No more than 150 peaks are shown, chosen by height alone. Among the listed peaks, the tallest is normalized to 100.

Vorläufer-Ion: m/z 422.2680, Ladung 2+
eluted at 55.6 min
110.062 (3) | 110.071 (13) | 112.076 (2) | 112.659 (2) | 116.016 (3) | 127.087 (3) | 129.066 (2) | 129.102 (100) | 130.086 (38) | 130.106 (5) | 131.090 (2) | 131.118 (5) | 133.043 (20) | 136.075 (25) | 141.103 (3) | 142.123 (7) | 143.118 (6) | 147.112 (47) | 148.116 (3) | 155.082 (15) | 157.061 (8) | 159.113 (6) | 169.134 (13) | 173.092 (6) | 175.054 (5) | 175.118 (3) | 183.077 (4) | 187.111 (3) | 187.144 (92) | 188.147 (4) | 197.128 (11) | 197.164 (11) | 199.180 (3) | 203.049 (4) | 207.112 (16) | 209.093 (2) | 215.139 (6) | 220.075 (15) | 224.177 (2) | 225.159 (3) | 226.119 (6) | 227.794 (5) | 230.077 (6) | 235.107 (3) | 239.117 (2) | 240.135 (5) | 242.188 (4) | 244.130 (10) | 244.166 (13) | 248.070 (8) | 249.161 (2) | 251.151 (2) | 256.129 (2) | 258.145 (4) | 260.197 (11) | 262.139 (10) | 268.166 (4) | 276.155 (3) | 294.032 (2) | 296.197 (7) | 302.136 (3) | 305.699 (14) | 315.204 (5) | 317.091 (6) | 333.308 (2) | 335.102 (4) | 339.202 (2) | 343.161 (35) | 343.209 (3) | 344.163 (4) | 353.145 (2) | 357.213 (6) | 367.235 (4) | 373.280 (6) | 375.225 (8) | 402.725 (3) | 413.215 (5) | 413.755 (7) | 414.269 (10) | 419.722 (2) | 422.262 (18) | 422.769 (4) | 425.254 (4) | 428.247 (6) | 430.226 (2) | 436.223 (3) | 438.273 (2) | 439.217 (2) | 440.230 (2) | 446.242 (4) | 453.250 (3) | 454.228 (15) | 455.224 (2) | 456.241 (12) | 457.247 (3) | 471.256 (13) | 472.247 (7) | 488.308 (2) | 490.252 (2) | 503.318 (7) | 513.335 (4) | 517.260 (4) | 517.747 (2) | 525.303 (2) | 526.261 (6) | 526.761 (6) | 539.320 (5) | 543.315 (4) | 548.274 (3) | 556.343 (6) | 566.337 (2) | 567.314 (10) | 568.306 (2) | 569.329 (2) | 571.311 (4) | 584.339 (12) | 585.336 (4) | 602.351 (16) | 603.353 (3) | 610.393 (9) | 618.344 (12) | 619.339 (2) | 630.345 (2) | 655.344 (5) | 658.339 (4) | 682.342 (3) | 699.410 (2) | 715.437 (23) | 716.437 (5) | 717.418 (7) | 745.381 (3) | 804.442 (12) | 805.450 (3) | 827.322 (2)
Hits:
#1 KLNDLIK, 98%
Mass error: -1.3 ppm
Explained intensity: 36%
Bonds covered: 6 of 6
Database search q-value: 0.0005
Fragment matches:
- 129.102: y1-H2O
- 130.086: y1-NH3
- 130.106: y1-H2O M+1
- 131.090: y1-NH3 M+1
- 147.112: y1
- 148.116: y1 M+1
- 224.177: b2-H2O
- 225.159: b2-NH3
- 242.188: b2
- 260.197: y2
- 339.202: b3-NH3
- 343.161: int(LND)
- 344.163: int(LND) M+1
- 373.280: y3
- 413.755: parent-NH3++
- 453.250: b4-H2O
- 454.228: b4-NH3
- 471.256: b4
- 488.308: y4
- 556.343: a5
- 567.314: b5-NH3
- 584.339: b5
- 585.336: b5 M+1
- 602.351: y5
- 603.353: y5 M+1
- 715.437: y6
- 716.437: y6 M+1

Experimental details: Organism: Mus musculus. Proteins were proteolysed with trypsin. Acquisition details: instrument Orbitrap Exploris 480, fragmentation HCD.